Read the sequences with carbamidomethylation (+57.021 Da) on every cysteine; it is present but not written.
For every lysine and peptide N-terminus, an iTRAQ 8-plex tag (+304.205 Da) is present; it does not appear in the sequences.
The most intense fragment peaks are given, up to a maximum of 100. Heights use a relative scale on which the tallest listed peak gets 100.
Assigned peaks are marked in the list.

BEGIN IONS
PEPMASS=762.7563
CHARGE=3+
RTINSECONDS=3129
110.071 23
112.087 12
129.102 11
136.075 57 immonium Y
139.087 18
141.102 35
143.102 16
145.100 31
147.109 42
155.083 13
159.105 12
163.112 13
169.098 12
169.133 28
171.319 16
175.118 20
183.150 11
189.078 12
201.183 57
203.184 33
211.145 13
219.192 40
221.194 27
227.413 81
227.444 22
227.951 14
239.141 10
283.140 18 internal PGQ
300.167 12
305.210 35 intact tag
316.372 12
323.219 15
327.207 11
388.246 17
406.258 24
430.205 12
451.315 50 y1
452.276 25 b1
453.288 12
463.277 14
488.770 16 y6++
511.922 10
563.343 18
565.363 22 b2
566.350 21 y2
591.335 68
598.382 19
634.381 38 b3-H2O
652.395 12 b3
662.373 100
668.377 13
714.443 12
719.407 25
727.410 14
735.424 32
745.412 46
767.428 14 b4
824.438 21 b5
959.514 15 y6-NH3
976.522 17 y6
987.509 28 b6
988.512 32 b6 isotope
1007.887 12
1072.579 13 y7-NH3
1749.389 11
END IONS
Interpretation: FLSN[+0.9840]GYIPIPGQQDK (confident)
PTMs: deamidation on N4; Formula: C91[13C]14H164N24[15N]2O30; Precursor error: -2.0 ppm; Share of listed intensity explained: 28%; Residues the ladder does not order: I7-I9, P10-Q13

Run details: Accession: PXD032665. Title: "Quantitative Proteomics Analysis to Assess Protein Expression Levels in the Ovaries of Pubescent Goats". The sample was prepared from Capra hircus. The proteins had been digested by trypsin. Instrument = Q Exactive HF.